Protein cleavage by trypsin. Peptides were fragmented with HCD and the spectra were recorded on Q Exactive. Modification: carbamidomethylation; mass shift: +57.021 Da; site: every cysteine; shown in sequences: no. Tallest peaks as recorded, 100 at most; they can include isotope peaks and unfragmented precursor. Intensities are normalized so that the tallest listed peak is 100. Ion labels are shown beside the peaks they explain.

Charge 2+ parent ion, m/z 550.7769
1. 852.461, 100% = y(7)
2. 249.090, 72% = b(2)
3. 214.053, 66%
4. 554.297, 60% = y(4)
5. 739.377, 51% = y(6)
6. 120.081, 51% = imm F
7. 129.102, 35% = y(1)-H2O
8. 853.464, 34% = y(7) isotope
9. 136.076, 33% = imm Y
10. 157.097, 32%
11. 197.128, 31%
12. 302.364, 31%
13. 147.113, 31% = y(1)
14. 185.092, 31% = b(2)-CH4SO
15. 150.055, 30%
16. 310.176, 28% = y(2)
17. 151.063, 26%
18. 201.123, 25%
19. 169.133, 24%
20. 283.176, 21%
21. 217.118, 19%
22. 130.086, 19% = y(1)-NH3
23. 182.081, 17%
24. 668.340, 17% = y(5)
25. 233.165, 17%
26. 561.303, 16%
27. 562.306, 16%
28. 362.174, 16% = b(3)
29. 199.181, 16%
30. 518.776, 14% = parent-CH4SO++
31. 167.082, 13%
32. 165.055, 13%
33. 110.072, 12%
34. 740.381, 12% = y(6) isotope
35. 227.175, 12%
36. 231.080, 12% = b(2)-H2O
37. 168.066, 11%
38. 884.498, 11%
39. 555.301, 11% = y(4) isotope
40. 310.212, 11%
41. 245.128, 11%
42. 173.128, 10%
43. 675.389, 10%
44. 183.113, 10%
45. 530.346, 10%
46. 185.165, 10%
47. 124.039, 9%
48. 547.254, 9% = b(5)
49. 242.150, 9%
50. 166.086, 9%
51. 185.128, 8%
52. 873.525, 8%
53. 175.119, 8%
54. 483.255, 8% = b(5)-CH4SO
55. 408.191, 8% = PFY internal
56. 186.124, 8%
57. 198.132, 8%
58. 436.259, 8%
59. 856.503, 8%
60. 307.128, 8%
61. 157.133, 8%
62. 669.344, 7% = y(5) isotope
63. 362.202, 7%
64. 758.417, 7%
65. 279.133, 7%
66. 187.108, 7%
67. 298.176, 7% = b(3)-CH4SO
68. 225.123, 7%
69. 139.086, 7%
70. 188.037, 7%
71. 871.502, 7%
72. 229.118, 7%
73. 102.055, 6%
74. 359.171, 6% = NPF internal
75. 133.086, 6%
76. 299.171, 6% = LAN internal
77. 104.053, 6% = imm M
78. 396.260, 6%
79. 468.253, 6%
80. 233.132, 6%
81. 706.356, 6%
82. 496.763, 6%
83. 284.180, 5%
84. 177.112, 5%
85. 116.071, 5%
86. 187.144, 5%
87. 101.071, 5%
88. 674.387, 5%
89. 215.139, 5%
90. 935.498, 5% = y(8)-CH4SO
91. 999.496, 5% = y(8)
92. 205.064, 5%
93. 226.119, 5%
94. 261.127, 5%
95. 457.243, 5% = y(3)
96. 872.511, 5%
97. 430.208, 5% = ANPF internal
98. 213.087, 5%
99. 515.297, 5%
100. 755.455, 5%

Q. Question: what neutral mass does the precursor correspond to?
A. 1099.539 Da, obtained as 2 × (m/z − 1.00728).

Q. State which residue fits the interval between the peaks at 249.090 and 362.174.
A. The residue mass of leucine or isoleucine (L/I) is 113.084, which matches the gap of 113.084.

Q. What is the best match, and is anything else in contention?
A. TM[Oxidation]LANPFYK
Reliability: very high
Lower-ranked matches: none

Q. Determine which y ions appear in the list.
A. y1, y2, y3, y4, y5, y6, y7 and y8.